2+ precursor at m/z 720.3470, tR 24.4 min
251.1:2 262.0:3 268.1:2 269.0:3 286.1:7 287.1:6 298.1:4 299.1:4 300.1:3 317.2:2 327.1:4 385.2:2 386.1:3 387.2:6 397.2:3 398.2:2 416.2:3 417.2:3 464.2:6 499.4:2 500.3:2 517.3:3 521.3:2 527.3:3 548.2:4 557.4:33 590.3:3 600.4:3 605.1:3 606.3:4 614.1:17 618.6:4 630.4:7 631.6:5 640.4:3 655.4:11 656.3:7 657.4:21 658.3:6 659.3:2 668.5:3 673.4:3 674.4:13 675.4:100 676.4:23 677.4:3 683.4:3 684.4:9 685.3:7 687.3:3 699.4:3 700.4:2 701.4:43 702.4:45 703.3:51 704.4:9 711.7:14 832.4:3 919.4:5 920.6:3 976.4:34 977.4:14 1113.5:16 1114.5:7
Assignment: NVIHGSDSPASAER
Certainty: 0.90
Formula: C58H94N20O23; Calculated mass: 1438.6801 Da; Mass error: -0.4 ppm; Bonds covered: 6 of 13; Species: Thermaerobacillus caldiproteolyticus; Measured neutral mass: 1438.679 Da; Order taken from the database: N1-V2, D7-S8, P9-R14
Matched peaks: 630.4 is y6 | 832.4 is y8 | 919.4 is y9 | 976.4 is y10 | 1113.5 is y11 | 557.4 is y11^2+ | 614.1 is y12^2+ | 327.1 is b3 | 464.2 is b4 | 521.3 is b5 | 286.1 is y2-H2O | 699.4 is y7-H2O | 590.3 is b6-H2O | 711.7 is p-H2O^2+ | 920.6 is y9 isotope | 977.4 is y10 isotope | 1114.5 is y11 isotope

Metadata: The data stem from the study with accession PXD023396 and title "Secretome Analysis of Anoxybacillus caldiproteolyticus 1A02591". Biological source: Thermaerobacillus caldiproteolyticus. Sample conditions: strain: 1A02591; material: culture supernatant (secretome); medium: casein medium (0.3% casein, 0.2% yeast extract, artificial seawater, pH 7.5); time: 12 h growth at 55°C; extract: TCA/acetone precipitated proteins, trypsin digest; genome: JAEILW000000000. Digestion protease: trypsin. Run on LTQ Orbitrap Elite, fragmented with CID. Fragment tolerance: 0.5 m/z.